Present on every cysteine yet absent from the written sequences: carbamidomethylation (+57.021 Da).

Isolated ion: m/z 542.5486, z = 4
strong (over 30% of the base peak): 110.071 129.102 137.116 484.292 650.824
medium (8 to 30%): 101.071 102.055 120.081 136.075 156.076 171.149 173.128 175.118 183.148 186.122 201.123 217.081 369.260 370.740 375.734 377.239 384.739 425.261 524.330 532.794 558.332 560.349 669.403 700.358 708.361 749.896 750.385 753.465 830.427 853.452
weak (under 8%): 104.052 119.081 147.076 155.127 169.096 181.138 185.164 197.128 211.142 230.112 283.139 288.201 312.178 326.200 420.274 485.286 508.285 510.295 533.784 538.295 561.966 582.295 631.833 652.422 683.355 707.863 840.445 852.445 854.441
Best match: RIVDGKVVSETN(+0.98)DTKVLRH
Posterior probability: 0.99
Monoisotopic mass: 2166.1757 Da
Bond coverage: 11 of 18
Species: Homo sapiens
Precursor neutral mass: 2166.165 Da
Stretches of unproven order: R1-V3, G5-K6, S9-D13
Ions assigned:
156.076 → y1 +H
312.178 → y2 +R
425.261 → y3 +L
524.330 → y4 +V
652.422 → y5 +K
753.465 → y6 +T
377.239 → y6^2+
650.824 → y11^2+
700.358 → y12^2+ +V
749.896 → y13^2+ +V
561.966 → y15^3+ +GK
369.260 → b3 +RIV
484.292 → b4 +D
669.403 → b6 +GK
384.739 → b7^2+ +V
707.863 → b13^2+
533.784 → y9-H2O^2+
326.200 → b6-H2O^2+
375.734 → b7-H2O^2+
538.295 → precursor-NH3^4+
186.122 → int. GK
217.081 → int. SE
102.055 → imm(E)
110.071 → imm(H)
708.361 → b13^2+ isotope

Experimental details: The sample originates from Homo sapiens. Sample conditions: material: cell lysate; method: SILAC, Q Exactive; silac pair: MCF-10A vs MCF-7. The spectra were recorded with HCD fragmentation.